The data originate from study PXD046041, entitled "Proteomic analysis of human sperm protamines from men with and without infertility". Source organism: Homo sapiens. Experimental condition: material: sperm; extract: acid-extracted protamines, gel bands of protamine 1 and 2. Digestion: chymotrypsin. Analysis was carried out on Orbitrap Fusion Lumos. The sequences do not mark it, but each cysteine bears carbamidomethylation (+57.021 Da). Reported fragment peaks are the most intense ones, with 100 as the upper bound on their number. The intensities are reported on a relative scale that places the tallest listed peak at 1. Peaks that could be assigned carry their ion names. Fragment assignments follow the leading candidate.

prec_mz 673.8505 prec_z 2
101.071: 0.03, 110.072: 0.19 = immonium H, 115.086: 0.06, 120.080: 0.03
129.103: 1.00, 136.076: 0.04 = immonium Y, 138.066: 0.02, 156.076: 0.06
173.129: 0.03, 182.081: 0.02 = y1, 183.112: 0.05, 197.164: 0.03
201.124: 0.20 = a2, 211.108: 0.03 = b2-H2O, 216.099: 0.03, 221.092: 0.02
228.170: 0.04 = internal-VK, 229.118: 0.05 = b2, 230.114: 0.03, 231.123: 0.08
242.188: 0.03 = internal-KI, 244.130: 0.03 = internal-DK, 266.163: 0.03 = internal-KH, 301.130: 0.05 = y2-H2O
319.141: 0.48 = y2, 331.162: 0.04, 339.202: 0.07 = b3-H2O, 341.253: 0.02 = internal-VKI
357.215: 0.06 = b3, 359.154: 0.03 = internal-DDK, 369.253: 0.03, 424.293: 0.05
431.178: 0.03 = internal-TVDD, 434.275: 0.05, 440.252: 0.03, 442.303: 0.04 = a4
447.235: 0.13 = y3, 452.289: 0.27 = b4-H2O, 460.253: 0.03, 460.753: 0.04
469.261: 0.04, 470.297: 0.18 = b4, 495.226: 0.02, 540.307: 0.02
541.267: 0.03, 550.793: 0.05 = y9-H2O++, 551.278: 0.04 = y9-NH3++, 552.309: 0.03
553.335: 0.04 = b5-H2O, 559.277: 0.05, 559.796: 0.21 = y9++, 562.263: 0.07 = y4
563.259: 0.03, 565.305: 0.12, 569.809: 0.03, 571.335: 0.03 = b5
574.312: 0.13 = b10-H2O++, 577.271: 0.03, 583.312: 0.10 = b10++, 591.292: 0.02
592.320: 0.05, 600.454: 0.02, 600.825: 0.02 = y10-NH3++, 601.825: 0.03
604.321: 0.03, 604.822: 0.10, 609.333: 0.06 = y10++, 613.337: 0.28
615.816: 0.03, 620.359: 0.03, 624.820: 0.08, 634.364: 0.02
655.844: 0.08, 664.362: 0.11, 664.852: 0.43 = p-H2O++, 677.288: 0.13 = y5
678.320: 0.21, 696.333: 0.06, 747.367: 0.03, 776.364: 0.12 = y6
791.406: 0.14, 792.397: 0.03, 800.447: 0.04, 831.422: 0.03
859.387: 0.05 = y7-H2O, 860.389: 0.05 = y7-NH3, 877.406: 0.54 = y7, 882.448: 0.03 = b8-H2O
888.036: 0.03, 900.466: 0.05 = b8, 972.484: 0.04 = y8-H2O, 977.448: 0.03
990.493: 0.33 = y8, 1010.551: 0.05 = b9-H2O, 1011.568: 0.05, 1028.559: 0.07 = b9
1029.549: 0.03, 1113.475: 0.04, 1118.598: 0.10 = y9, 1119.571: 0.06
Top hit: EVKITVDDKHY
Est. probability: 0.99
Runners-up: none close
Modified residues: none
Chemical formula: C60H95N15O20
Cleavages seen: 10 of 10
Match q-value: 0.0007
Protein match: Alpha-S2-casein (CSN1S2, P02663)
Species: Bos taurus
Precursor neutral mass: 1345.686 Da
Cleavage: one end was not made by the enzyme
Order not fixed by the main ion series: none